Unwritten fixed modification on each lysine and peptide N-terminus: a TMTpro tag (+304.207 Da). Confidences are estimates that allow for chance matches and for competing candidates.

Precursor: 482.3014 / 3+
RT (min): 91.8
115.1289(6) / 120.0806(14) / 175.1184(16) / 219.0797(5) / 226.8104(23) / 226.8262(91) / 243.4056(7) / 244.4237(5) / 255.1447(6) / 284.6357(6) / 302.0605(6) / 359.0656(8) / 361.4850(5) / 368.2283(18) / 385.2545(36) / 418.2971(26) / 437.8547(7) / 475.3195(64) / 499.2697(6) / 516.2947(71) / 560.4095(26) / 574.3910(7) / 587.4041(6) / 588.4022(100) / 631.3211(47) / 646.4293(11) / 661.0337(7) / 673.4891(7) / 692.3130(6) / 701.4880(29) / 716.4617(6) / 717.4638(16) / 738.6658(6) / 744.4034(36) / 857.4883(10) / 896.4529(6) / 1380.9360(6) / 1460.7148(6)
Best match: IGLLLDMPLR [near certain]
Chemical formula: C60[13C]7H118N14[15N]2O16S
Error: +1.1 ppm
Cleavages seen: 8 of 9
Neutral mass: 1443.882 Da
Annotation: y1 (175.12) | y3 (385.25) | y4 (516.29) | y5 (631.32) | y6 (744.40) | y7 (857.49) | b1 (418.30) | b2 (475.32) | b3 (588.40) | b4 (701.49) | y3-NH3 (368.23) | y4-NH3 (499.27) | a3 (560.41) | a4 (673.49)

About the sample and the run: Protease used: trypsin. The instrument in this experiment was Orbitrap Fusion Lumos.